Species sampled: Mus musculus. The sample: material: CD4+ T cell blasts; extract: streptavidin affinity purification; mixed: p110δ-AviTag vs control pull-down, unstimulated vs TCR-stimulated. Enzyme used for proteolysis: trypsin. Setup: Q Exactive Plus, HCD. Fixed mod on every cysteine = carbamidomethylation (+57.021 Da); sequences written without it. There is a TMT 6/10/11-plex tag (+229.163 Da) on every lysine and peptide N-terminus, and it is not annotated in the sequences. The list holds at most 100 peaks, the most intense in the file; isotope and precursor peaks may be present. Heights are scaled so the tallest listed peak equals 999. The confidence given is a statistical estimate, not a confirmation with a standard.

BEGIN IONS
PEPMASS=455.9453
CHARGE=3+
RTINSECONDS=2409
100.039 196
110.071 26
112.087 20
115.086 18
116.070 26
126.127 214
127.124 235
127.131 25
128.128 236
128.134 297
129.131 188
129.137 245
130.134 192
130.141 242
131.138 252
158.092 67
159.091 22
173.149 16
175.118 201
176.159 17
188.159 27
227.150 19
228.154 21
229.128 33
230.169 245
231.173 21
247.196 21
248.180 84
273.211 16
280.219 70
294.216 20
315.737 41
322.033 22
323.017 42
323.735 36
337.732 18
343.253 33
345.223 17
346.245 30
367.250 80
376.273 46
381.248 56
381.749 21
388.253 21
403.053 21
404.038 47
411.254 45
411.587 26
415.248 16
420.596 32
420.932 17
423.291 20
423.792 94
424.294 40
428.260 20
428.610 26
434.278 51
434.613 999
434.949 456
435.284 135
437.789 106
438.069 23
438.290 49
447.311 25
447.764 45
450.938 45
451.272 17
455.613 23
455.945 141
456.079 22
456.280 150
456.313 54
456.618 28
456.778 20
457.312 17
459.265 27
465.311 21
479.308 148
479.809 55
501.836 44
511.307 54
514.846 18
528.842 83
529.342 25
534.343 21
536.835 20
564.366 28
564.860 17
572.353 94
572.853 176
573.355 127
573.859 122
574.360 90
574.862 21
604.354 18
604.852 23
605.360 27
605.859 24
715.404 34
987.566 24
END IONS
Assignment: KSSLM[+15.9949]VAR, probable
Modifications: oxidation on M5
Chemical formula: C53[13C]8H110N14[15N]2O16S
Monoisotopic mass: 1364.8216 Da
Intensity explained: 63%
Bonds covered: 6 of 7
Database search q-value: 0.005
From protein: A-kinase anchor protein 8-like (Akap8l, Q9R0L7)
Interpreted peaks:
imm(R-NH3) 112.087
reporter 126.127
reporter 127.124
reporter 127.131
reporter 128.128
reporter 128.134
reporter 129.131
reporter 129.137
reporter 130.134
reporter 130.141
reporter 131.138
y1-NH3 158.092
y1 175.118
y2-NH3 229.128
whole tag 230.169
whole tag isotope 231.173
b1++ 294.216
b2++ 337.732
y3 345.223
b3++ 381.248
b3++ isotope 381.749
y4-CH4SO 428.260
precursor-CH4SO+++ 434.613
precursor-CH4SO+++ isotope 434.949
precursor-CH4SO+++ 2nd isotope 435.284
b4++ 437.789
b4++ isotope 438.290
precursor+++ 455.945
precursor+++ isotope 456.280
precursor+++ 2nd isotope 456.618
b5++ 511.307
y7-CH4SO 715.404